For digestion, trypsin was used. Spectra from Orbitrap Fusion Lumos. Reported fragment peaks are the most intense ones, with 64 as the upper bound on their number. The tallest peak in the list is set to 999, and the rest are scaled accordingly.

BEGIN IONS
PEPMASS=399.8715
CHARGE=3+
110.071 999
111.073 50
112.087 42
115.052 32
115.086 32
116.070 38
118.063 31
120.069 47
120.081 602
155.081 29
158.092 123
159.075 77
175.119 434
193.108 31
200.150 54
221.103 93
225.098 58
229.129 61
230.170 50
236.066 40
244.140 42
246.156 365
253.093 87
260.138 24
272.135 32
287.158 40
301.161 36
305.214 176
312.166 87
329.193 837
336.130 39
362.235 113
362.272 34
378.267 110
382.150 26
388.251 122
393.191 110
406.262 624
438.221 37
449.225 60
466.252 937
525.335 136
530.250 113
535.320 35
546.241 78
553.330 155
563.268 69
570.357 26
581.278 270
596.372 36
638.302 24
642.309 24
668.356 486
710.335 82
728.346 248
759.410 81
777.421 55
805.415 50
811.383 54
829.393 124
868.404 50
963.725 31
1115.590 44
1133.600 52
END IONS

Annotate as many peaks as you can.
175.119: y1 +R, 246.156: y2 +A, 393.191: y3 +M[Oxidation], 530.250: y4 +H, 406.262: b1 +[TMTpro]-T, 553.330: b2 +F, 668.356: b3 +D, 805.415: b4 +H, 158.092: y1-NH3, 229.129: y2-NH3, 329.193: y3-CH4SO, 466.252: y4-CH4SO, 581.278: y5-CH4SO, 728.346: y6-CH4SO, 535.320: b2-H2O, 378.267: a1, 525.335: a2, 777.421: a4, 225.098: internal-DH-CO, 253.093: internal-DH, 110.071: immonium H, 112.087: immonium R-NH3, 120.081: immonium F, 305.214: whole tag, 111.073: immonium H isotope

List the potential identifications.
{"[TMTpro]-TFDHM[Oxidation]AR": "confident, 99%"}

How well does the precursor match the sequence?
Error -0.5 ppm vs. calculated m/z 399.8717.

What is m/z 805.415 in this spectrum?
The peak at m/z 805.415 is b4: the first 4 residues (TFDH), charge 1+.